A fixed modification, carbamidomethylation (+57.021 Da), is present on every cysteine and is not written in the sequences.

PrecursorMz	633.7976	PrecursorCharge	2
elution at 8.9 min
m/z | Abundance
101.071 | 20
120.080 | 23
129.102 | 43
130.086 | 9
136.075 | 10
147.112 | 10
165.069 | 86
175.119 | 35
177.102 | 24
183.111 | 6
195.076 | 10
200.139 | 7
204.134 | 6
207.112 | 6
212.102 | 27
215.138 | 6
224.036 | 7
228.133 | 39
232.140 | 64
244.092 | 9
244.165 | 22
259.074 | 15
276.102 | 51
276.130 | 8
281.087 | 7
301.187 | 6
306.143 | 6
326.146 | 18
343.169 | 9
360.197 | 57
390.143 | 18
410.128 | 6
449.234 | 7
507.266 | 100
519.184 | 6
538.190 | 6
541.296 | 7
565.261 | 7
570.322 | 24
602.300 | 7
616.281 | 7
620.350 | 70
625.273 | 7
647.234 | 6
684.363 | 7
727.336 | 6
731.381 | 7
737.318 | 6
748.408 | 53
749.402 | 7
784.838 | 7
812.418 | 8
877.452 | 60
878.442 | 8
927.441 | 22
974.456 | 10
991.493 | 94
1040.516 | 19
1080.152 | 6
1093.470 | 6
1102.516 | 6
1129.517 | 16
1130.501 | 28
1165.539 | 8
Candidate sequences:
1. M(+15.99)QNEQLFQGR (confidence 99%)
PTMs: oxidation on M1
Calculated monoisotopic mass: 1265.5823 Da
Share of listed intensity explained: 57%
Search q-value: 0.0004
Protein: Myosin IC heavy chain (myoC, P42522)
Species: Dictyostelium discoideum
Residues the ladder does not order: M1-Q2
What each peak is: 101.071 (Imm-Q), 120.080 (Imm-F), 175.119 (y1), 212.102 (b2-CH4SO), 232.140 (y2), 244.092 (int(NE)), 259.074 (b2-NH3), 276.102 (b2), 326.146 (b3-CH4SO), 343.169 (y3-NH3), 360.197 (y3), 390.143 (b3), 507.266 (y4), 519.184 (b4), 620.350 (y5), 731.381 (y6-NH3), 748.408 (y6), 877.452 (y7), 991.493 (y8), 1102.516 (y9-NH3)

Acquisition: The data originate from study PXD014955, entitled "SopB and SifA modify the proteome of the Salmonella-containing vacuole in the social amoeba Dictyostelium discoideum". Organisms in this study: Dictyostelium discoideum and Salmonella enterica subsp. enterica serovar Typhimurium str. 14028S. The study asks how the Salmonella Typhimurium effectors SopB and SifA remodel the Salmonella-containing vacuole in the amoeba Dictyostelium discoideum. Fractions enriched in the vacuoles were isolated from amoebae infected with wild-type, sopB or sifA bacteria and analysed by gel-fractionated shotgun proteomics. The sample: fraction: gel slice 3. Peptides were produced with trypsin as the protease. Instrument: Q Exactive (fragmentation by HCD).